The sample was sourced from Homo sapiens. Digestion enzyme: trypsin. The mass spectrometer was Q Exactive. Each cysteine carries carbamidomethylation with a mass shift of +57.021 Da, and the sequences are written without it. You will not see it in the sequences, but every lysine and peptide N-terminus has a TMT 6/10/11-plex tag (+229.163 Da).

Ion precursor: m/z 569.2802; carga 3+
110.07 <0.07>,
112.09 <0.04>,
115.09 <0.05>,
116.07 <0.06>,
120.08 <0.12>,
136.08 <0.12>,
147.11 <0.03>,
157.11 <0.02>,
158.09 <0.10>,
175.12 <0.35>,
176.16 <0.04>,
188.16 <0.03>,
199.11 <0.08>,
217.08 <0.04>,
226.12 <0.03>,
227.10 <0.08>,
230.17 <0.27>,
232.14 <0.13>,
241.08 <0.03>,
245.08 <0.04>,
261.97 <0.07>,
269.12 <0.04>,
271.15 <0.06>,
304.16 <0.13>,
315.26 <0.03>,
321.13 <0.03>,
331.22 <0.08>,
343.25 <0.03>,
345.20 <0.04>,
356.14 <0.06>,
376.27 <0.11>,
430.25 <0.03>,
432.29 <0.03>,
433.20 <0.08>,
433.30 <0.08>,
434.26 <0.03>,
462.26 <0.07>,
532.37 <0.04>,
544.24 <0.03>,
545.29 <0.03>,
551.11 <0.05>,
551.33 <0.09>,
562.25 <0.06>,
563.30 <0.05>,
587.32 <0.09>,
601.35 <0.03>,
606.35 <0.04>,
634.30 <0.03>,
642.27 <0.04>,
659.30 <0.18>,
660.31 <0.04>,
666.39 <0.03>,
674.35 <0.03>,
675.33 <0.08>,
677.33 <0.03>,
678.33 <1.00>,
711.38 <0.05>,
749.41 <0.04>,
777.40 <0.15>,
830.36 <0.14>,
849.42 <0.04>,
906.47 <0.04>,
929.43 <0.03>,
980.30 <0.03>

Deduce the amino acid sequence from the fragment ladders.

Precursor neutral mass is 1704.819 Da (m/z 569.2802, charge state 3+).

Reading the y ions from the C-terminus, with water plus a proton (19.018) as the start:
y1 175.12: +156.10 = R
y2 304.16: +129.04 = E
y3 433.20: +129.04 = E
y4 562.25: +129.05 = E
y5 659.30: +97.05 = P
y7 830.36: +171.06 = a gap (could be G + N, in either order)
y8 929.43: +99.07 = V
Gap from the last y ion to MH+: 776.40 = residues left unassigned

The b ladder begins at 1.007 (a proton) and is read from the N-terminus:
b1 331.22: +330.21 = T with the terminal +229.16
b2 462.26: +131.04 = M
b3 563.30: +101.04 = T
b4 678.33: +115.03 = D
b5 777.40: +99.07 = V

So far the sequence reads TMTDVV[171.06 Da]PEEER, with masses in place of the unread parts.

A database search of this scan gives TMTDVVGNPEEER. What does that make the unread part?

- GN: calculated 171.064, observed 171.06
Its calculated mass is 1704.819 Da, and the precursor gives 1704.819.

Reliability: 99%
Annotated peaks: 175.12 [y1]; 304.16 [y2]; 433.20 [y3]; 562.25 [y4]; 659.30 [y5]; 830.36 [y7]; 929.43 [y8]; 331.22 [b1]; 462.26 [b2]; 563.30 [b3]; 678.33 [b4]; 777.40 [b5]; 157.11 [y1-H2O]; 158.09 [y1-NH3]; 544.24 [y4-H2O]; 642.27 [y5-NH3]; 545.29 [b3-H2O]; 660.31 [b4-H2O]; 434.26 [a2]; 749.41 [a5]; 199.11 [internal PE-CO]; 217.08 [internal TD]; 227.10 [internal PE]; 269.12 [internal GNP]; 356.14 [internal PEE]; 112.09 [Imm-R-NH3]; 230.17 [tag ion]